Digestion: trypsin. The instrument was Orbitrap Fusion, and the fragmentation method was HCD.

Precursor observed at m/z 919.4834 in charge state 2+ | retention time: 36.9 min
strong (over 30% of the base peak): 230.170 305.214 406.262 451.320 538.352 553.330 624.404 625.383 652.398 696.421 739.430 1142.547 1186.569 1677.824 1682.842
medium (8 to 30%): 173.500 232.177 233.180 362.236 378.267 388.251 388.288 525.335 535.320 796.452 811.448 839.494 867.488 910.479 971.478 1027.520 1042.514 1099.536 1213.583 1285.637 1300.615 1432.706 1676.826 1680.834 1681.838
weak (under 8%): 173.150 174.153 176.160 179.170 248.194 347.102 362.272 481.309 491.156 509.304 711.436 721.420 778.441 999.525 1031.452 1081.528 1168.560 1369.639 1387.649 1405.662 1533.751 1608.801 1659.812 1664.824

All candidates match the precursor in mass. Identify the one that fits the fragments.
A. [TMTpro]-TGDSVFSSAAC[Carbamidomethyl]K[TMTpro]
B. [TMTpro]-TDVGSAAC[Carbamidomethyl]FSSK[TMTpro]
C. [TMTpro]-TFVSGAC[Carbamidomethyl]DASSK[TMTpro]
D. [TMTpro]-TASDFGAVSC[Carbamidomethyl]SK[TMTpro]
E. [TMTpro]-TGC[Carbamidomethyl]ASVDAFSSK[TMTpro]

C: [TMTpro]-TFVSGAC[Carbamidomethyl]DASSK[TMTpro]. Matches (b and y ions) = 4 for A, 8 for B, 22 for C, 6 for D and 8 for E.

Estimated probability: 99%
Peak assignments: 451.320 = y1, 538.352 = y2, 625.383 = y3, 696.421 = y4, 811.448 = y5, 971.478 = y6, 1042.514 = y7, 1099.536 = y8, 1186.569 = y9, 1285.637 = y10, 1432.706 = y11, 406.262 = b1, 553.330 = b2, 652.398 = b3, 739.430 = b4, 796.452 = b5, 867.488 = b6, 1027.520 = b7, 1142.547 = b8, 1213.583 = b9, 1300.615 = b10, 1387.649 = b11, 1081.528 = y8-H2O, 1168.560 = y9-H2O, 535.320 = b2-H2O, 721.420 = b4-H2O, 778.441 = b5-H2O, 1369.639 = b11-H2O, 378.267 = a1, 525.335 = a2, 624.404 = a3, 711.436 = a4, 839.494 = a6, 999.525 = a7, 910.479 = precursor-H2O(2+), 347.102 = AC[Carbamidomethyl]D internal, 305.214 = tag ion